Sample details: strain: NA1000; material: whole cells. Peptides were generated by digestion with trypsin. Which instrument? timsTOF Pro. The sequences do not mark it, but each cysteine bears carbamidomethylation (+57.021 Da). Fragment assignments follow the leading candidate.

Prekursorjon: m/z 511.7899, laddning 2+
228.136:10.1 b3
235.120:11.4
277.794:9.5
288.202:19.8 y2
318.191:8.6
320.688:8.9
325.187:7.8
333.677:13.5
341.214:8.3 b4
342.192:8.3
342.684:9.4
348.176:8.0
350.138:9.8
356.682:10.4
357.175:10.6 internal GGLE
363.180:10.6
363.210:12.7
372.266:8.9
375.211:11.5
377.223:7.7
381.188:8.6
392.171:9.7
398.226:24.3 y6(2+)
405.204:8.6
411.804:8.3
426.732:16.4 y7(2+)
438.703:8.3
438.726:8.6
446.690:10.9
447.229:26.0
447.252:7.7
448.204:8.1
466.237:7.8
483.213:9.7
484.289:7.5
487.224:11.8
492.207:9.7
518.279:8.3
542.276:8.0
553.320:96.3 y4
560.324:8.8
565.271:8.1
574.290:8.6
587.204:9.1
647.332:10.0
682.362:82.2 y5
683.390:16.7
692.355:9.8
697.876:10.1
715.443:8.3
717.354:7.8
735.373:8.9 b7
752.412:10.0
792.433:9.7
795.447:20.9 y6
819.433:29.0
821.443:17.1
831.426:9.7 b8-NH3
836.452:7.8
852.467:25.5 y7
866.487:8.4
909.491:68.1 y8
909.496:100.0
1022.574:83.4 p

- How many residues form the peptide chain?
  Residue count: 9.

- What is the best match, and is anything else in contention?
  LGGLEHQLR
Est. probability: 99%

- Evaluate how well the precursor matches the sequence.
  A theoretical m/z of 511.7907 puts the error at -1.6 ppm.

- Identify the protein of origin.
  TonB-dependent receptor (CCNA_01585, A0A0H3C7T0), residues 350 to 358.